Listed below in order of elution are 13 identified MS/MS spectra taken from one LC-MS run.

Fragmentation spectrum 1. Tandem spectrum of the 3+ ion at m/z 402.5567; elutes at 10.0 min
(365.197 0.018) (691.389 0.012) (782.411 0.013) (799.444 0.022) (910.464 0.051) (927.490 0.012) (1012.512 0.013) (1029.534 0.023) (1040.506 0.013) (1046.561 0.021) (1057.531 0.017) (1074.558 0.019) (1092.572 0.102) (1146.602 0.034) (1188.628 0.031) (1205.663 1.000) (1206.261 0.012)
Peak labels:
y5: 691.389
b6: 799.444
b7: 927.490
b8: 1074.558
b6-17: 782.411
b7-17: 910.464
b8-17: 1057.531
a8: 1046.561
precursor: 1205.663
Hits:
- RRSDRQQFL [high, 90%]
Mass error: +4.8 ppm
Explained intensity: 83%

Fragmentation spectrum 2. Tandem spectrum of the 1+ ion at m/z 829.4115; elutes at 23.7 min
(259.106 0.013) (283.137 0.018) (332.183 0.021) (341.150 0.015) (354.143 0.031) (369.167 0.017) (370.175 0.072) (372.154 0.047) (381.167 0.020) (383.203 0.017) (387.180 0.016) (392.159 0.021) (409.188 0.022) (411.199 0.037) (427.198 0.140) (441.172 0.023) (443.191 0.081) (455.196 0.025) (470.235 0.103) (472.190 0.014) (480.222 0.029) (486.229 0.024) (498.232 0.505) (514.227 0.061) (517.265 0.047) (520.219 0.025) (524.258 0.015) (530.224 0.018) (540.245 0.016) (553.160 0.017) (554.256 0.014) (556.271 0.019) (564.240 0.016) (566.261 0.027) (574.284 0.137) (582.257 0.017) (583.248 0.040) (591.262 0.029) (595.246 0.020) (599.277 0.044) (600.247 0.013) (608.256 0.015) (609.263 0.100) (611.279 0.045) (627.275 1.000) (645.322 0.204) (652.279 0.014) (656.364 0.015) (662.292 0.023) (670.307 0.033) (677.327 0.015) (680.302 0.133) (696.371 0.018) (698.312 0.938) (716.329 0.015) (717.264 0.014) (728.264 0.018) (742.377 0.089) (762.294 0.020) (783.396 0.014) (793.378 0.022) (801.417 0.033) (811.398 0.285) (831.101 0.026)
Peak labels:
y3: 332.183
y6: 517.265
y7: 574.284
y8: 645.322
y9: 742.377
b5: 370.175
b6: 427.198
b7: 498.232
b8: 627.275
b9: 698.312
y7-18: 556.271
b6-18: 409.188
b7-18: 480.222
b8-18: 609.263
b9-18: 680.302
a7: 470.235
a8: 599.277
precursor-18: 811.398
int PAGG: 283.137
int PAGGGA: 411.199
Hits:
- SPAGGGAEAL [very high, 99%]
Mass error: +7.8 ppm
Explained intensity: 79%

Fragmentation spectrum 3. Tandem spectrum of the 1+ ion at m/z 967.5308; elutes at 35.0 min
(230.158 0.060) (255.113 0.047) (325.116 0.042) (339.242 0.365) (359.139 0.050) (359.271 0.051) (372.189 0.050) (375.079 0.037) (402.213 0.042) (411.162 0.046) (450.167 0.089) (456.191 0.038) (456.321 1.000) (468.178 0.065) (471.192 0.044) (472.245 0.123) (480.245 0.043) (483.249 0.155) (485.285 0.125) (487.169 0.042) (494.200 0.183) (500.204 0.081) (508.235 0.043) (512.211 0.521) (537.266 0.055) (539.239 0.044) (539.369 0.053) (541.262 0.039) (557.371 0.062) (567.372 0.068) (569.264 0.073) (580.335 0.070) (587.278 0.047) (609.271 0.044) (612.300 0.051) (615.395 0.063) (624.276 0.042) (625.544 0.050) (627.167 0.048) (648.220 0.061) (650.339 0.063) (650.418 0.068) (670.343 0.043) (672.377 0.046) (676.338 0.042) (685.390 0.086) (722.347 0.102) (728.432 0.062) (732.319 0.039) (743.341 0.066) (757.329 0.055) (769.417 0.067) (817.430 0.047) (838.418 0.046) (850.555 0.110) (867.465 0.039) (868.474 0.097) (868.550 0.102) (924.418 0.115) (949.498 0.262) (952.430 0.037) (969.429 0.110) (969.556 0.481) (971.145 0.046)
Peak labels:
y3: 359.271
y4: 456.321
y5: 557.371
y7: 728.432
b4: 411.162
b5: 512.211
b6: 609.271
b7: 722.347
y5-18: 539.369
b5-18: 494.200
precursor-18: 949.498
int PLK: 339.242
Hits:
- (-17.03)-QQNGTPLKV [very high, 99%]
Mass error: +10.4 ppm
Explained intensity: 43%

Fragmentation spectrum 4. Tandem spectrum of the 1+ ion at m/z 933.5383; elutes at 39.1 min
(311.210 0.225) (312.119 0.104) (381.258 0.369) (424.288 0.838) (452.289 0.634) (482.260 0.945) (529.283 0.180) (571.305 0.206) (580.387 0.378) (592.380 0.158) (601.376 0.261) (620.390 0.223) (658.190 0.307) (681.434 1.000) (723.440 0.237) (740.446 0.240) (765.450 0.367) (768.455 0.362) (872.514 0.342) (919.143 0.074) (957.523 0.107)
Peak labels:
y4: 482.260
y7: 765.450
b5: 452.289
b6: 580.387
b7: 681.434
b8: 768.455
a5: 424.288
Hits:
- APGLIKTSF [very high, 98%]
Mass error: -2.2 ppm
Explained intensity: 60%

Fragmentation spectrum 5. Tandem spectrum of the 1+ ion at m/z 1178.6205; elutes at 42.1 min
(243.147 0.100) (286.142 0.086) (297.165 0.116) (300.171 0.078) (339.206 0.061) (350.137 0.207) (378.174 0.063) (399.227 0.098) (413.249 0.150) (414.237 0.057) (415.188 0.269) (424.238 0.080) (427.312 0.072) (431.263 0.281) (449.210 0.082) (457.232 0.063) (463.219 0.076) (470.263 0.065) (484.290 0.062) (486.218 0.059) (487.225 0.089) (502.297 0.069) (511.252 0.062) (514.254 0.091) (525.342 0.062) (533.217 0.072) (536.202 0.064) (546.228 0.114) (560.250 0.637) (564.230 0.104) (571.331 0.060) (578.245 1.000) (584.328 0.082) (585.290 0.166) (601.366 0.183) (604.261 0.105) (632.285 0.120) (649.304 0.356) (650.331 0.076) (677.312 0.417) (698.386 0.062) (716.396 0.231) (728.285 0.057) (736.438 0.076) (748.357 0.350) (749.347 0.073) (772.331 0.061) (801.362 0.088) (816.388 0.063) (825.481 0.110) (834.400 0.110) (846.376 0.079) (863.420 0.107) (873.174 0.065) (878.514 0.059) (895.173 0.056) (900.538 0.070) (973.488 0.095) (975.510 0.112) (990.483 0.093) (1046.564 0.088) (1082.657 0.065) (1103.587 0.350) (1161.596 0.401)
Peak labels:
y4: 431.263
y5: 502.297
y6: 601.366
y7: 716.396
y9: 900.538
b3: 350.137
b4: 463.219
b5: 578.245
b6: 677.312
b7: 748.357
b9: 990.483
b10: 1103.587
y4-18: 413.249
y6-17: 584.328
y7-18: 698.386
b5-18: 560.250
b9-17: 973.488
precursor-17: 1161.596
int NK: 243.147
int DVA: 286.142
int ALDV: 399.227
int DALD: 415.188
Hits:
- YDALDVANKIG [very high, 99%]
Mass error: +13.0 ppm
Explained intensity: 59%

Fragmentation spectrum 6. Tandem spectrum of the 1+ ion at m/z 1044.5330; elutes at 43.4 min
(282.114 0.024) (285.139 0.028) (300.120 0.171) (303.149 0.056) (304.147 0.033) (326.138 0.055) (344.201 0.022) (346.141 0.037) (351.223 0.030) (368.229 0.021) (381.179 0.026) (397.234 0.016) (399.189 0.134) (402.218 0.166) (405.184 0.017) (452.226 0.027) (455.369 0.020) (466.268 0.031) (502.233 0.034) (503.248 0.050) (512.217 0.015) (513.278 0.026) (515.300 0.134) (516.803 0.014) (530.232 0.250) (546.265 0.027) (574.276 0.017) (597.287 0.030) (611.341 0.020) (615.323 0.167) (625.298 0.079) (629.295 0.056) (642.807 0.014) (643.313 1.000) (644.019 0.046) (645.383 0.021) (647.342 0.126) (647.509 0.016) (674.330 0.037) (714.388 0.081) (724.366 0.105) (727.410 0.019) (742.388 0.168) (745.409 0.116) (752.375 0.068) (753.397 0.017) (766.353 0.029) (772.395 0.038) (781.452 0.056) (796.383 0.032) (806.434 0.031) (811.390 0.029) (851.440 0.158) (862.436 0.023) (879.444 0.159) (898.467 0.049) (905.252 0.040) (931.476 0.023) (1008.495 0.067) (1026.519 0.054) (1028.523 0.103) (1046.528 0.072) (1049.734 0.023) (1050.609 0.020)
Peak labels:
y2: 303.149
y3: 402.218
y4: 515.300
y6: 745.409
b3: 300.120
b4: 399.189
b5: 530.232
b6: 643.313
b7: 742.388
b8: 879.444
y2-18: 285.139
b4-18: 381.179
b5-18: 512.217
b6-18: 625.298
b7-18: 724.366
a5: 502.233
a6: 615.323
a7: 714.388
a8: 851.440
precursor-18: 1026.519
int VML: 344.201
int DVM: 346.141
Hits:
- PSDVMLVHF [very high, 99%]
Mass error: +14.1 ppm
Explained intensity: 68%

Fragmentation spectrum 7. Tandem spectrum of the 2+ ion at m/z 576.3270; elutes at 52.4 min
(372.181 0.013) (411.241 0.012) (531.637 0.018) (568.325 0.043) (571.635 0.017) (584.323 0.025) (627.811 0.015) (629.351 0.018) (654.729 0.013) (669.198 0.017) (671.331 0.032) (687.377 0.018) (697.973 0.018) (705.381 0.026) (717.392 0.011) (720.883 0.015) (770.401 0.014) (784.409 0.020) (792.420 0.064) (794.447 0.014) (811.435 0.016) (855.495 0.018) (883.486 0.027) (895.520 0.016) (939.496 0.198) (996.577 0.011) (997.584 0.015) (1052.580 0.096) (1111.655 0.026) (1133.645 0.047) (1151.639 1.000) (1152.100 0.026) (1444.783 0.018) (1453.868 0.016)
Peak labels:
y4: 568.325
y5: 705.381
y6: 792.420
y7: 939.496
y8: 1052.580
b5: 584.323
b6: 770.401
b7: 883.486
b8: 996.577
a7: 855.495
precursor: 1151.639
Hits:
- VLFSHWLLH [very high, 99%]
Mass error: +9.3 ppm
Explained intensity: 78%

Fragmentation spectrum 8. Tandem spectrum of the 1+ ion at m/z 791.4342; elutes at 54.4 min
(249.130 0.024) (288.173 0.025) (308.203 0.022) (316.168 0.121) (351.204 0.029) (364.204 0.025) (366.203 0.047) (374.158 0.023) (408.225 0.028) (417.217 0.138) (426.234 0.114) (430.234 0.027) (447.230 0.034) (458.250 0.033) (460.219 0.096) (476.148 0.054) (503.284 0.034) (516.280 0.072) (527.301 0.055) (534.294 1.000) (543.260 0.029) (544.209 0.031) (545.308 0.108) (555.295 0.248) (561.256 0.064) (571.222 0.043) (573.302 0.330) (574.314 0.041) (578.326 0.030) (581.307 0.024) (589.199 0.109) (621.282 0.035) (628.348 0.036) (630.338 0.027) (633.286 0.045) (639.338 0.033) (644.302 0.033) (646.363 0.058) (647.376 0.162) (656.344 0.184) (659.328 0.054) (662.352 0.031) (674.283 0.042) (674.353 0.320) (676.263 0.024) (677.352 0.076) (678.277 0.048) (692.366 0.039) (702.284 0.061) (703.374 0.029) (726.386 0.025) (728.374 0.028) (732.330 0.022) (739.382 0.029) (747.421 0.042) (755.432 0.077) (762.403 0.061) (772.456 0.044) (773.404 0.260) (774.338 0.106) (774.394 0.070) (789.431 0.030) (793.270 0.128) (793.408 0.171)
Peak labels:
y3: 366.203
y5: 534.294
y6: 647.376
b5: 426.234
b6: 573.302
b7: 674.353
y5-18: 516.280
b5-18: 408.225
b6-18: 555.295
b7-18: 656.344
a6: 545.308
a7: 646.363
precursor-17: 774.394
int PAF: 316.168
int PAFT: 417.217
b6 iso1: 574.314
Hits:
- GSLPAFTV [very high, 98%]
Mass error: +5.6 ppm
Explained intensity: 55%

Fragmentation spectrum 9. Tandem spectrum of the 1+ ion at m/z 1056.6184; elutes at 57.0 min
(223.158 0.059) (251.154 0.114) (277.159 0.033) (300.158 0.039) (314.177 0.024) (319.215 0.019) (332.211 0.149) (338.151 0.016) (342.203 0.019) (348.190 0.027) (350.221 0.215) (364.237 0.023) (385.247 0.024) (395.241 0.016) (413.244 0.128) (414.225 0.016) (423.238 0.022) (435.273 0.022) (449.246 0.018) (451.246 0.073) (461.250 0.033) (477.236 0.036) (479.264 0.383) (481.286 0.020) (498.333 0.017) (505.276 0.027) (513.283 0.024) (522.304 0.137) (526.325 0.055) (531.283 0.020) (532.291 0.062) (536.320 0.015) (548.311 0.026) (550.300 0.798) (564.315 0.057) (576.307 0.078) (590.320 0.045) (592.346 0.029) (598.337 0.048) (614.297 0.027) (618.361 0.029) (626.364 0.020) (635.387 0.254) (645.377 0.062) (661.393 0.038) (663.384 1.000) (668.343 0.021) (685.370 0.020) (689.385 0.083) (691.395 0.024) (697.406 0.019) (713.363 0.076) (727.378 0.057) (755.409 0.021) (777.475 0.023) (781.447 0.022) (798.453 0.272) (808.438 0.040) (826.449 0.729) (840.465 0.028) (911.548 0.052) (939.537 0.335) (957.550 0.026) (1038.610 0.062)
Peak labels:
b2: 251.154
b3: 350.221
b4: 479.264
b5: 550.300
b6: 663.384
b7: 826.449
b8: 939.537
y6-18: 689.385
b4-18: 461.250
b5-18: 532.291
b6-18: 645.377
b7-18: 808.438
a2: 223.158
a5: 522.304
a6: 635.387
a7: 798.453
a8: 911.548
precursor-18: 1038.610
int LY: 277.159
int VEA: 300.158
int EAL: 314.177
int LVE: 342.203
int ALY: 348.190
int LVEA: 413.244
int EALY: 477.236
Hits:
- HLVEALYLV [very high, 99%]
Mass error: +9.1 ppm
Explained intensity: 79%

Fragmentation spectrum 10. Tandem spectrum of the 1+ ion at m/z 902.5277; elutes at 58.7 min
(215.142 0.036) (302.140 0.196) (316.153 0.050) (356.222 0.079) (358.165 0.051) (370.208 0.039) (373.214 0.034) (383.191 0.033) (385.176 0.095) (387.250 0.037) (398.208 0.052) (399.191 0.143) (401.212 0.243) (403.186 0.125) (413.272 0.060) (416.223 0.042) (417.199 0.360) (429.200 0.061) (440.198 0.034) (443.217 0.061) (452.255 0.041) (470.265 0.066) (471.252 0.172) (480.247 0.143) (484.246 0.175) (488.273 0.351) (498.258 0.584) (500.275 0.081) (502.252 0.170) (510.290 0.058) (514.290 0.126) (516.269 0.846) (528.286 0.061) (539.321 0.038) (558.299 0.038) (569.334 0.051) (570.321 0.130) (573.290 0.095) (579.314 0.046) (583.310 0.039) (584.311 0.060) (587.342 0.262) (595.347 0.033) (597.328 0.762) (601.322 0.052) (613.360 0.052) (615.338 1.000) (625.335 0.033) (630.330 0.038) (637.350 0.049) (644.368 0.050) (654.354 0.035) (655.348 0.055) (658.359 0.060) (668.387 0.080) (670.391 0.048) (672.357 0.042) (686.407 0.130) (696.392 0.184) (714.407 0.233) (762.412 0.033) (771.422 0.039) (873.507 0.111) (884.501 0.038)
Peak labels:
b2: 215.142
b4: 417.199
b5: 516.269
b6: 615.338
b7: 714.407
b8: 771.422
y7-18: 670.391
b4-18: 399.191
b5-18: 498.258
b6-18: 597.328
b7-18: 696.392
a5: 488.273
a6: 587.342
a7: 686.407
precursor-18: 884.501
int SDV: 302.140
int LSD: 316.153
Hits:
- TLSDVVVGL [very high, 99%]
Mass error: +9.3 ppm
Explained intensity: 61%

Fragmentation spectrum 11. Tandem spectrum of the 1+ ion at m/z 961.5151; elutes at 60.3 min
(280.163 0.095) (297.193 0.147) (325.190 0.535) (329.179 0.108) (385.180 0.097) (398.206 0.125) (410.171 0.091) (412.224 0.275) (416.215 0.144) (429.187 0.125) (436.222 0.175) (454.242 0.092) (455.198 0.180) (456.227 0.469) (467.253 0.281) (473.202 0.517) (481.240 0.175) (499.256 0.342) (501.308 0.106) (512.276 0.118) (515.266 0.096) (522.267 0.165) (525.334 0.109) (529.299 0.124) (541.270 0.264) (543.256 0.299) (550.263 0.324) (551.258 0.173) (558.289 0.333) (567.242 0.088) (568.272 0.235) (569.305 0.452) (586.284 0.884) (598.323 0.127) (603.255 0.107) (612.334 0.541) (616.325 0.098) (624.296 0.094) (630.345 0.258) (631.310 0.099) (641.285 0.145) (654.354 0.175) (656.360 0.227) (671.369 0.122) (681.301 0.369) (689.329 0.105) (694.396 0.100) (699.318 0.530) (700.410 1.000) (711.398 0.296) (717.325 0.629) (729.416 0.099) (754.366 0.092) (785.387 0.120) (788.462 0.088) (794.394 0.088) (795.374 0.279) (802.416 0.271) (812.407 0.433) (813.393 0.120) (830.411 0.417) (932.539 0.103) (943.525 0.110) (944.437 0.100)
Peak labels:
y6: 700.410
b5: 473.202
b6: 586.284
b7: 717.325
b8: 830.411
b6-18: 568.272
b7-18: 699.318
b8-18: 812.407
b8-17: 813.393
a6: 558.289
a7: 689.329
a8: 802.416
int PNI: 325.190
int SPNI: 412.224
int PNIM: 456.227
Hits:
- SSSPNIMLL [very high, 99%]
Mass error: +13.3 ppm
Explained intensity: 45%

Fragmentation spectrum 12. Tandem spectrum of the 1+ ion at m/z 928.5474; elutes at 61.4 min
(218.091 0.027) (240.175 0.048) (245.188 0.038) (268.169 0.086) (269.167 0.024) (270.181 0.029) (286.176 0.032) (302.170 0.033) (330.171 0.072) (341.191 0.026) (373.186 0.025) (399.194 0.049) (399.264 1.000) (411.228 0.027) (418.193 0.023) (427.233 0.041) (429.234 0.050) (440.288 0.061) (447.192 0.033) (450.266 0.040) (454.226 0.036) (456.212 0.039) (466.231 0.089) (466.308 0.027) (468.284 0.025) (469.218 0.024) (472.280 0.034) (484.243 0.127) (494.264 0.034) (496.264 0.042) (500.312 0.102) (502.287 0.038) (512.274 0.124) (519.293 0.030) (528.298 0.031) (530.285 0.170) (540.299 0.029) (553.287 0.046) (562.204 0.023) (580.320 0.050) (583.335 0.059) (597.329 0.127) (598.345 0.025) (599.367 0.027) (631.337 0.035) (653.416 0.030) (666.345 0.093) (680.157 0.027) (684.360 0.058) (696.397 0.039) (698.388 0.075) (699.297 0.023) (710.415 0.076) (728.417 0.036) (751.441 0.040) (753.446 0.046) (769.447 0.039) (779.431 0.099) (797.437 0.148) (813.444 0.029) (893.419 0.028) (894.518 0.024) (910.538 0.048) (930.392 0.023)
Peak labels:
y2: 245.188
y4: 399.264
y5: 500.312
y7: 728.417
b4: 429.234
b5: 530.285
b7: 684.360
b8: 797.437
y6-18: 597.329
y7-18: 710.415
b4-18: 411.228
b5-18: 512.274
b7-18: 666.345
b8-18: 779.431
a5: 502.287
a8: 769.447
precursor-18: 910.538
int PGI: 268.169
int IDT: 330.171
Hits:
- SIIDTPGIL [very high, 99%]
Mass error: +13.4 ppm
Explained intensity: 59%

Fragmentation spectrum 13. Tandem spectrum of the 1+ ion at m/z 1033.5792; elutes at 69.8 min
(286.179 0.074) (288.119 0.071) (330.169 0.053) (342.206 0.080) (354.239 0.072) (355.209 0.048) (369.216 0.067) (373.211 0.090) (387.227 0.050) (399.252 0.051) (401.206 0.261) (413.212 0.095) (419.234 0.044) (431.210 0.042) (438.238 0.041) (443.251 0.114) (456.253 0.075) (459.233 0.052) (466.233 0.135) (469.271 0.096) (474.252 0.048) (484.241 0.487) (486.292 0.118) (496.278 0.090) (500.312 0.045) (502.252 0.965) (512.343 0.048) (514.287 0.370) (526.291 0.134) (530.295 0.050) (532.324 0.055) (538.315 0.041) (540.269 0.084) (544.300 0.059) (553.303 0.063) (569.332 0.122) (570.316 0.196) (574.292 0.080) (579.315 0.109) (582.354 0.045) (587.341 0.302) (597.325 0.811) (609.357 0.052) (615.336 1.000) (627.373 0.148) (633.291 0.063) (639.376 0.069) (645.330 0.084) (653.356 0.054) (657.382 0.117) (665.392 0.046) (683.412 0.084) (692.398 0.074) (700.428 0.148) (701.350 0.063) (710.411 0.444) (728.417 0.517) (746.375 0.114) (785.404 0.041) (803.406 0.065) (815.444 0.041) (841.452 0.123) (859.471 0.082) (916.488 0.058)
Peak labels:
y4: 419.234
y5: 532.324
b3: 286.179
b4: 387.227
b5: 502.252
b6: 615.336
b7: 728.417
b8: 859.471
b9: 916.488
b5-18: 484.241
b6-18: 597.325
b7-18: 710.411
b8-18: 841.452
a5: 474.252
a6: 587.341
a7: 700.428
int ATD: 288.119
int TDI: 330.169
int DIL: 342.206
int LATD: 401.206
int TDIL: 443.251
Hits:
- TLATDILMGV [very high, 99%]
Mass error: +18.8 ppm
Explained intensity: 61%

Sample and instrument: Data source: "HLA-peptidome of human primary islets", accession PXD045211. The sample was obtained from Homo sapiens. Recorded for this sample: material: pancreatic islets; clinical group: non-diabetic donor; treatment: none (untreated); extract: HLA class I-bound peptides (W6/32 immunoprecipitation). Undigested sample; no protease applied. Measurements were performed with timsTOF SCP as the instrument.